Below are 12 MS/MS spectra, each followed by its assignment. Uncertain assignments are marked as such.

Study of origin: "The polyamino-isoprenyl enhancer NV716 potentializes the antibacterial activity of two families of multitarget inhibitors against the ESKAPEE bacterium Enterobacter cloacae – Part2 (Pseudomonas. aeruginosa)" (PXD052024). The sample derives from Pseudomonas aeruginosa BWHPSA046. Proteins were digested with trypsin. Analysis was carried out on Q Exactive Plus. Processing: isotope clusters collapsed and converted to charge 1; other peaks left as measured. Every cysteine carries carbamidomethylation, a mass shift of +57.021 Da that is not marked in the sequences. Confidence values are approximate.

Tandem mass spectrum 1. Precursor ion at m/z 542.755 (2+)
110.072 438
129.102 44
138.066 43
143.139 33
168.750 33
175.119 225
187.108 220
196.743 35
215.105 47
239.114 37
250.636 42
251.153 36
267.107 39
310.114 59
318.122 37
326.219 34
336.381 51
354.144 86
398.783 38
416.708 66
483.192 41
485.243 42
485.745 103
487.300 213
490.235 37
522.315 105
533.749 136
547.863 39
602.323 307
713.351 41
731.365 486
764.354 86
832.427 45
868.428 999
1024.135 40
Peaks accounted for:
175.119 y1 +R
487.300 y5
602.323 y6 +D
731.365 y7 +E
868.428 y8 +H
485.243 y9 2+ +T
354.144 b3 +DTH
483.192 b4 +E
713.351 y7-H2O
533.749 parent-H2O 2+
239.114 internal-TH
267.107 internal-HE
110.072 imm(H)
Peptide call: DTHEDGGVVR, 0.99
Protein's organism: Pseudomonas aeruginosa

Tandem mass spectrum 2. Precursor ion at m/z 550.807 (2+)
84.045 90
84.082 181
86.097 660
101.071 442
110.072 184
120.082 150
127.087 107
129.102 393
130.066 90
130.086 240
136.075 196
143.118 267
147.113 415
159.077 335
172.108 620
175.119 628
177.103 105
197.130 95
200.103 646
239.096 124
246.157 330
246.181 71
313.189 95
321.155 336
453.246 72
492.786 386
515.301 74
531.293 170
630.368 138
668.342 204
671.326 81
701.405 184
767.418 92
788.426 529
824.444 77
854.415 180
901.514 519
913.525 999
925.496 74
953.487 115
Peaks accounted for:
175.119 y1 +R
788.426 y6
901.514 y7 +L
200.103 b2 +QA
313.189 b3 +L
101.071 a1
172.108 a2
84.045 imm(E-H2O)
84.082 imm(K-NH3)
86.097 imm(L/I)
Peptide call: QALVEKEQR, 0.80

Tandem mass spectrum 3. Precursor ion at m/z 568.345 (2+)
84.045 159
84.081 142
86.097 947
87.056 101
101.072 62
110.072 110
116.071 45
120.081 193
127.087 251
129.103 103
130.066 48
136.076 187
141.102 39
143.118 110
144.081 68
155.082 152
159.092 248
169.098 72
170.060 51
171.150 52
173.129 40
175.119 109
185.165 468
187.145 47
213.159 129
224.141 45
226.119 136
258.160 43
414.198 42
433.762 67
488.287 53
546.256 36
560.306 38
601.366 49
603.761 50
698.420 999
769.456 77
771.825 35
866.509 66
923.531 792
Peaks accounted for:
175.119 y1 +R
488.287 y4 +ALE
601.366 y5 +L
698.420 y6 +P
769.456 y7 +A
866.509 y8 +P
433.762 y8 2+
923.531 y9 +G
213.159 b2 +LV
185.165 a2
127.087 internal-GP-CO
141.102 internal-PA-CO
155.082 internal-GP
169.098 internal-PA
226.119 internal-GPA
84.045 imm(E-H2O)
86.097 imm(L/I)
Peptide call: LVGPAPLALER, 0.99
Protein's organism: Pseudomonas aeruginosa

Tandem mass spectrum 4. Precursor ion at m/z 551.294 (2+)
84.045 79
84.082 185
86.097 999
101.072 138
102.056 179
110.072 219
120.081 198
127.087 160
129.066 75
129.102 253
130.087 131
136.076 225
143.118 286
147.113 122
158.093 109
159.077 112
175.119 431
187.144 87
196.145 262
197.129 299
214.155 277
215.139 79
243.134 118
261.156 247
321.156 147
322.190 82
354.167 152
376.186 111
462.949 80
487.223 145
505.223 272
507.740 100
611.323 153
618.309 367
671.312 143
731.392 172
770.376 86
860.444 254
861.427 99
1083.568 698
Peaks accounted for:
147.113 y1 +K
261.156 y3 +GG
376.186 y4 +D
505.223 y5 +E
618.309 y6 +I
731.392 y7 +L
860.444 y8 +E
129.102 y1-H2O
130.087 y1-NH3
354.167 b3-NH3
101.072 a1
214.155 a2
215.139 internal-IE-CO
243.134 internal-IE
84.045 imm(E-H2O)
84.082 imm(K-NH3)
86.097 imm(L/I)
102.056 imm(E)
Peptide call: QIELIEDGGK, 0.99
Protein's organism: Pseudomonas aeruginosa

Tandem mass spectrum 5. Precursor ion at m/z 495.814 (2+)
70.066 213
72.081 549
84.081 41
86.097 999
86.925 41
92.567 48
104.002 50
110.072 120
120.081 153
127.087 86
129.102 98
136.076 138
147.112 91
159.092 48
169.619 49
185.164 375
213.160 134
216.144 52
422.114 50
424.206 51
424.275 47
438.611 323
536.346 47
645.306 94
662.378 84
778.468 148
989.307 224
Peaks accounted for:
147.112 y1 +K
536.346 y4 +LYL
778.468 y6 +EI
213.160 b2 +VL
129.102 y1-H2O
185.164 a2
72.081 imm(V)
84.081 imm(K-NH3)
86.097 imm(L/I)
136.076 imm(Y)
Peptide call: VLEILYLK, 0.90

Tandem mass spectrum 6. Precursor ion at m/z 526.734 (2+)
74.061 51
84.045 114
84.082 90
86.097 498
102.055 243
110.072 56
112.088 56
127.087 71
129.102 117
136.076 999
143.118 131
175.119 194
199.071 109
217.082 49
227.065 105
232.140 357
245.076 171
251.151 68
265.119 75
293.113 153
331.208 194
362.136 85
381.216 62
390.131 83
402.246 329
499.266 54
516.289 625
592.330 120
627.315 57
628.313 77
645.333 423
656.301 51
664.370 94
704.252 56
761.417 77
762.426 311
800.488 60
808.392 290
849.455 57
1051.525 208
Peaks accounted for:
175.119 y1 +R
232.140 y2 +G
331.208 y3 +V
402.246 y4 +A
516.289 y5 +N
645.333 y6 +E
808.392 y7 +Y
245.076 b2 +ED
499.266 y5-NH3
627.315 y6-H2O
227.065 b2-H2O
390.131 b3-H2O
704.252 b6-H2O
102.055 a1
217.082 a2
265.119 internal-YE-CO
293.113 internal-YE
84.045 imm(E-H2O)
112.088 imm(R-NH3)
136.076 imm(Y)
Peptide call: EDYENAVGR, 0.99
Protein's organism: Pseudomonas aeruginosa

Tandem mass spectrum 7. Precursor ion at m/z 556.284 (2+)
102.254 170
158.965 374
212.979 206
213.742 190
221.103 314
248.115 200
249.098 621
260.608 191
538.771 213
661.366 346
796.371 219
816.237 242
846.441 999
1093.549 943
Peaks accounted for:
661.366 y6
846.441 y8 +GQ
248.115 b2-H2O
249.098 b2-NH3
Peptide call: QHGQSGLTQR, 0.60

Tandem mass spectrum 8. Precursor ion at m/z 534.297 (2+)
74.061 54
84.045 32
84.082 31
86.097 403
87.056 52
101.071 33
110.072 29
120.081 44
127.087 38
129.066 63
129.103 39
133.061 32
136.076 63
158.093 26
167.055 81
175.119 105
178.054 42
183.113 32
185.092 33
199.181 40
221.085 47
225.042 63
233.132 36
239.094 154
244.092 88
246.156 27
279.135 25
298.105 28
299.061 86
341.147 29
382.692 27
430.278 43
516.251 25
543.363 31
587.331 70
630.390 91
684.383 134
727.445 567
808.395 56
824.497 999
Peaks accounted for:
175.119 y1 +R
246.156 y2 +A
430.278 y4 +AL
543.363 y5 +I
630.390 y6 +S
727.445 y7 +P
824.497 y8 +P
129.066 b2 +AG
244.092 b3 +D
341.147 b4 +P
158.093 y1-NH3
101.071 a2
185.092 internal-PS
86.097 imm(L/I)
Peptide call: AGDPPSIALAR, 0.99
Protein's organism: Pseudomonas aeruginosa

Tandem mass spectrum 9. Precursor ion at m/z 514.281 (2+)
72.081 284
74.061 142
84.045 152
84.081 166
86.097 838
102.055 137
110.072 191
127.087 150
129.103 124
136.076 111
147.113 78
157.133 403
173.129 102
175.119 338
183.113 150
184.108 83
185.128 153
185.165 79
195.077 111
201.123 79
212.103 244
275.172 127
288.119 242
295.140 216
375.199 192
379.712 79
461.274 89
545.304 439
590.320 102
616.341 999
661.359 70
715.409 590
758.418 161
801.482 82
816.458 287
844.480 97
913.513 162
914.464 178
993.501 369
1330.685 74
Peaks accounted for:
175.119 y1 +R
375.199 y3 +AE
545.304 y5 +GL
616.341 y6 +A
715.409 y7 +V
816.458 y8 +T
913.513 y9 +P
212.103 b2 +NP
195.077 b2-NH3
295.140 b3-H2O
184.108 a2
157.133 internal-LA-CO
173.129 internal-TV-CO
183.113 internal-TV-H2O
185.128 internal-LA
201.123 internal-TV
72.081 imm(V)
74.061 imm(T)
84.045 imm(E-H2O)
86.097 imm(L/I)
102.055 imm(E)
Peptide call: NPTVAGLAER, 0.99

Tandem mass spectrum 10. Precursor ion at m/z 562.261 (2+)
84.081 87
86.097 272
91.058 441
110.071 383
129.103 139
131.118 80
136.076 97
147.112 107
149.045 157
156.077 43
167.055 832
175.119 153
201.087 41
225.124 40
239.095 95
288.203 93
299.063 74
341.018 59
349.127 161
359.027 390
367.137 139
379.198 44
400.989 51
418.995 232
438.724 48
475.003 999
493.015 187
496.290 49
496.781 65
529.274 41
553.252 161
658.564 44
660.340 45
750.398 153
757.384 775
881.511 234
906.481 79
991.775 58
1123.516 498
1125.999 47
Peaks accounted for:
175.119 y1 +R
288.203 y2 +I
660.340 y6
757.384 y7 +P
379.198 y7 2+
367.137 b3 +NDH
438.724 y8-H2O 2+
349.127 b3-H2O
553.252 parent-H2O 2+
1123.516 parent
86.097 imm(L/I)
110.071 imm(H)
Peptide call: NDHPGGEEIR, 0.90

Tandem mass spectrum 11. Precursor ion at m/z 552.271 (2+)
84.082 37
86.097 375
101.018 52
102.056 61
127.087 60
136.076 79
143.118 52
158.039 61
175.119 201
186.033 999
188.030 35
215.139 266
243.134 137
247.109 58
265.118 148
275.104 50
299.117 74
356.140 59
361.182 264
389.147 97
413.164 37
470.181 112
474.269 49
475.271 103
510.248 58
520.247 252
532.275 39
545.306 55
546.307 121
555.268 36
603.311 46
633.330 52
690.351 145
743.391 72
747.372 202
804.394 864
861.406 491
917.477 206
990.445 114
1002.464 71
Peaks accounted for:
175.119 y1 +R
532.275 y4 +LED
603.311 y5 +A
690.351 y6 +S
747.372 y7 +G
804.394 y8 +G
861.406 y9 +G
990.445 y10 +E
243.134 b2 +LE
215.139 a2
86.097 imm(L/I)
102.056 imm(E)
Peptide call: LEGGGSALEDR, 0.99

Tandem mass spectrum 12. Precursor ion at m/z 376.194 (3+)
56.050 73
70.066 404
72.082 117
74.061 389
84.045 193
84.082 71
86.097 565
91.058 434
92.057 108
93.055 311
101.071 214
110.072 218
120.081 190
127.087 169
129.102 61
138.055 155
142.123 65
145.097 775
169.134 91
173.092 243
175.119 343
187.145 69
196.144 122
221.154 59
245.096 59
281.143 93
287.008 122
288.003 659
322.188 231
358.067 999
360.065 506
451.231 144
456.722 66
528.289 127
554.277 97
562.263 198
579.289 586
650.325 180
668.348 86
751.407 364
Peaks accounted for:
175.119 y1 +R
668.348 y6
456.722 y8 2+ +PM[Oxidation]
650.325 y6-H2O
187.145 a2
70.066 imm(P)
74.061 imm(T)
86.097 imm(L/I)
110.072 imm(H)
Peptide call: ITPM[Oxidation]TSPAHR, 0.60